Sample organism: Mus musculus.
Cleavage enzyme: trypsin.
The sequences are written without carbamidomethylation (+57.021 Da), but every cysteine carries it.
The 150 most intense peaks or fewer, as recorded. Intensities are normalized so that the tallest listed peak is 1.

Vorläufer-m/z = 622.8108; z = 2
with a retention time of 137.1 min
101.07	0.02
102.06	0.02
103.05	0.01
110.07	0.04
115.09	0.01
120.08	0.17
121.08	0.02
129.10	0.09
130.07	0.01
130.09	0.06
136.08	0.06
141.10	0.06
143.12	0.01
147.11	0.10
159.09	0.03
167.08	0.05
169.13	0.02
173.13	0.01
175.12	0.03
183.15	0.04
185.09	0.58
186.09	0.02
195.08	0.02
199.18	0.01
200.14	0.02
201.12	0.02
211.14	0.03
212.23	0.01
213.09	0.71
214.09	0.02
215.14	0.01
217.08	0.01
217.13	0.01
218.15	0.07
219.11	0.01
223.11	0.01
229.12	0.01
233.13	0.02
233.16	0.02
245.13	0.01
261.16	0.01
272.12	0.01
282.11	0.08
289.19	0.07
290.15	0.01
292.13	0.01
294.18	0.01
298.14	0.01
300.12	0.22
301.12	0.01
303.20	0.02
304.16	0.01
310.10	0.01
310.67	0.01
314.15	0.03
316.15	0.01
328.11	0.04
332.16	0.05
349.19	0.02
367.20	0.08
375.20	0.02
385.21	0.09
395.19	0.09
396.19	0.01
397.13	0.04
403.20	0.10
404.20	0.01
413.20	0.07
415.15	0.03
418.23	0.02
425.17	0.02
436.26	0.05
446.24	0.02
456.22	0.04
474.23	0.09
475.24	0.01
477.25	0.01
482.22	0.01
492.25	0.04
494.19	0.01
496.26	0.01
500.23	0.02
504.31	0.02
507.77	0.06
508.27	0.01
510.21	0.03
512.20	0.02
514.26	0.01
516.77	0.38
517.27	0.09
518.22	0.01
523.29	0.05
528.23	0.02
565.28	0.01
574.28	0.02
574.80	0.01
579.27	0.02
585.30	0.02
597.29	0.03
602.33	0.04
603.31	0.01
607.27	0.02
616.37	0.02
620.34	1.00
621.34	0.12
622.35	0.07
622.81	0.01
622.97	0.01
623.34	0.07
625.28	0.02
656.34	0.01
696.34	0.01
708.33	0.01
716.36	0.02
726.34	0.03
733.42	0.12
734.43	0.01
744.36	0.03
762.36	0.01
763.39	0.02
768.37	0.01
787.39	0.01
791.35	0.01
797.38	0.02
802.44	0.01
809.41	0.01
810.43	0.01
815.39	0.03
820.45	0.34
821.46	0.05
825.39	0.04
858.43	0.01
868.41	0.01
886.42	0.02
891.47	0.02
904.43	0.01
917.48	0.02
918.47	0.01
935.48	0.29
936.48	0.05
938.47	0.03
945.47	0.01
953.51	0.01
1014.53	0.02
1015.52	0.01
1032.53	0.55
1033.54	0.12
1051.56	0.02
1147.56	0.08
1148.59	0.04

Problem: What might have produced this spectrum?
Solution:
1. PDPDSLPSFAAK (0.99)

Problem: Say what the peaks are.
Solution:
m/z 147.11: y1
m/z 218.15: y2
m/z 289.19: y3
m/z 436.26: y4
m/z 523.29: y5
m/z 620.34: y6
m/z 310.67: y6 2+
m/z 733.42: y7
m/z 820.45: y8
m/z 935.48: y9
m/z 1032.53: y10
m/z 516.77: y10 2+
m/z 1147.56: y11
m/z 574.28: y11 2+
m/z 213.09: b2
m/z 425.17: b4
m/z 512.20: b5
m/z 625.28: b6
m/z 129.10: y1-H2O
m/z 130.09: y1-NH3
m/z 200.14: y2-H2O
m/z 201.12: y2-NH3
m/z 602.33: y6-H2O
m/z 603.31: y6-NH3
m/z 802.44: y8-H2O
m/z 917.48: y9-H2O
m/z 1014.53: y10-H2O
m/z 1015.52: y10-NH3
m/z 507.77: y10-H2O 2+
m/z 565.28: y11-H2O 2+
m/z 195.08: b2-H2O
m/z 292.13: b3-H2O
m/z 494.19: b5-H2O
m/z 607.27: b6-H2O
m/z 791.35: b8-H2O
m/z 185.09: a2
m/z 597.29: a6
m/z 622.81: p 2+
m/z 183.15: internal-LP-CO
m/z 211.14: internal-LP
m/z 219.11: internal-FA
m/z 282.11: internal-PDS-H2O
m/z 290.15: internal-FAA
m/z 300.12: internal-PDS
m/z 314.15: internal-PSF-H2O
m/z 328.11: internal-DPD
m/z 332.16: internal-PSF
m/z 385.21: internal-SLPS
m/z 403.20: internal-PSFA
m/z 413.20: internal-PDSL
m/z 415.15: internal-DPDS
m/z 474.23: internal-PSFAA
m/z 120.08: immonium F
m/z 121.08: immonium F isotope
m/z 186.09: a2 isotope
m/z 214.09: b2 isotope
m/z 301.12: internal-PDS isotope
m/z 404.20: internal-PSFA isotope
m/z 475.24: internal-PSFAA isotope
m/z 508.27: y10-H2O 2+ isotope
m/z 517.27: y10 2+ isotope
m/z 621.34: y6 isotope
m/z 622.35: y6 2nd isotope
m/z 734.43: y7 isotope
m/z 821.46: y8 isotope
m/z 918.47: y9-H2O isotope
m/z 936.48: y9 isotope
m/z 1033.54: y10 isotope